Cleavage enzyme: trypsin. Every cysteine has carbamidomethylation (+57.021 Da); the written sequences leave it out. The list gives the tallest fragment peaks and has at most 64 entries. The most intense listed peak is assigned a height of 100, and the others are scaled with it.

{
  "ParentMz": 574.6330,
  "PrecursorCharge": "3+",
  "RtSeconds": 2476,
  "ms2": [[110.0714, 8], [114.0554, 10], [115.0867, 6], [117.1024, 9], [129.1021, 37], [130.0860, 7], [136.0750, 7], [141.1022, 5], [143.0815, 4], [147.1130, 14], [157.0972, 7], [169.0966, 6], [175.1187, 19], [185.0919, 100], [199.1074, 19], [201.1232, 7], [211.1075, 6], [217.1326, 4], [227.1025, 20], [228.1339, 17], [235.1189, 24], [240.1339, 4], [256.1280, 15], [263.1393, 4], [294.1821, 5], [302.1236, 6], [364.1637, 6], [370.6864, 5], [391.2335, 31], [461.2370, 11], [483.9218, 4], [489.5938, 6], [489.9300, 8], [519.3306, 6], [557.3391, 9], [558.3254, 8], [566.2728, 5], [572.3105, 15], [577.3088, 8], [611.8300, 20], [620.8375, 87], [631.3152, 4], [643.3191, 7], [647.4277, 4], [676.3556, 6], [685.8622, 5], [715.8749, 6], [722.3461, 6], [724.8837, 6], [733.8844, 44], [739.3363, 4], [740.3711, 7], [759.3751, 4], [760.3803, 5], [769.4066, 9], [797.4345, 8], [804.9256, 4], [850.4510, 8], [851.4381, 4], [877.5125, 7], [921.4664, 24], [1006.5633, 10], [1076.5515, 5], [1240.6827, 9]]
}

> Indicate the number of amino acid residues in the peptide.
15 residues.

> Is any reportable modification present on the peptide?
Yes. To be listed: acetylation on the N-terminus.

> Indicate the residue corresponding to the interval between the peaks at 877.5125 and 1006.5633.
A gap of 129.0508 fits glutamate (E), residue mass 129.0426.

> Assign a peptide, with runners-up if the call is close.
[+42.0106]-AAAPEPHETEKKPFK
Estimated confidence: 99%

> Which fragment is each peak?
* 185.0919 = b(2)
* 620.8375 = y(10)²⁺
* 733.8844 = y(12)²⁺
* 129.1021 = y(1)-H2O
* 391.2335 = y(3)
* 235.1189 = internal PH
* 227.1025 = internal PE
* 611.8300 = y(10)-H2O²⁺
* 199.1074 = internal PE-CO
* 228.1339 = a(3)
* 572.3105 = y(9)²⁺
* 256.1280 = b(3)
* 147.1130 = y(1)
* 1006.5633 = y(8)
* 114.0554 = b(1)
* 769.4066 = y(13)²⁺
* 1240.6827 = y(10)
* 489.9300 = y(12)³⁺+i
* 110.0714 = immonium H
* 877.5125 = y(7)
* 130.0860 = y(1)-NH3
* 157.0972 = a(2)
* 115.0867 = internal AA-CO
* 519.3306 = y(4)
* 676.3556 = y(11)-H2O²⁺
* 489.5938 = y(12)³⁺
* 724.8837 = y(12)-H2O²⁺
* 169.0966 = internal AP
* 364.1637 = internal EPH
* 722.3461 = internal PHETEK
* 294.1821 = y(2)
* 141.1022 = internal AP-CO
* 240.1339 = internal AAP
* 143.0815 = internal AA
* 804.9256 = y(14)²⁺
* 647.4277 = y(5)